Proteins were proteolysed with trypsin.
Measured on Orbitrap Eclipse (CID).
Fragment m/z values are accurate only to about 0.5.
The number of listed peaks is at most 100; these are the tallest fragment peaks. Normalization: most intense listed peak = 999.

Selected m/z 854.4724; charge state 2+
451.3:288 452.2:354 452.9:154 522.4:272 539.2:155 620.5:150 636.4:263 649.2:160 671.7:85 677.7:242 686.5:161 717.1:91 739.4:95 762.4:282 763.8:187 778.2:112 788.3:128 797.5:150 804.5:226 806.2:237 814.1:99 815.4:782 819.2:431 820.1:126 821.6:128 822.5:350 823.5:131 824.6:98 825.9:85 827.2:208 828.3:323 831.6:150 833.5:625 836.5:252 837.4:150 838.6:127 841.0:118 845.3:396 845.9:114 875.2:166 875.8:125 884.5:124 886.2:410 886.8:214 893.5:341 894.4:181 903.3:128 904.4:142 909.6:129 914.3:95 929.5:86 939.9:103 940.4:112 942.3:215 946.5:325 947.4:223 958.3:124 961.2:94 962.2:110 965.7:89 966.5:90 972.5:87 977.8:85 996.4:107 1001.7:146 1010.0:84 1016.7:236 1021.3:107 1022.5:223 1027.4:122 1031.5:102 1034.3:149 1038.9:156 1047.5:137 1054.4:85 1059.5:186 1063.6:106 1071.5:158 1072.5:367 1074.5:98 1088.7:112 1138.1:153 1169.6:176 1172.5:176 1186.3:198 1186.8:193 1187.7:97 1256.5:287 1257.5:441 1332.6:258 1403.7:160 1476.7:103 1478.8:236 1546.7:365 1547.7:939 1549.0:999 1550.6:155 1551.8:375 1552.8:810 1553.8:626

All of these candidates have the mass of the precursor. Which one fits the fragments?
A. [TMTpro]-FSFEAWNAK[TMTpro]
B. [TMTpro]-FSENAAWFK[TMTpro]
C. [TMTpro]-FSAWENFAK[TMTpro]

A, which is [TMTpro]-FSFEAWNAK[TMTpro].

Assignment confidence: very high, 99%
Interpreted peaks: 815.4: b4 | 1257.5: b8 | 845.3: prec-H2O^2+ | 1072.5: b6 | 452.2: b1 | 822.5: y4 | 893.5: y5 | 451.3: y1 | 1256.5: y8 | 522.4: y2 | 636.4: y3 | 1022.5: y6 | 894.4: y5 iso1 | 1169.6: y7 | 686.5: b3 | 539.2: b2 | 797.5: b4-H2O | 823.5: y4 iso1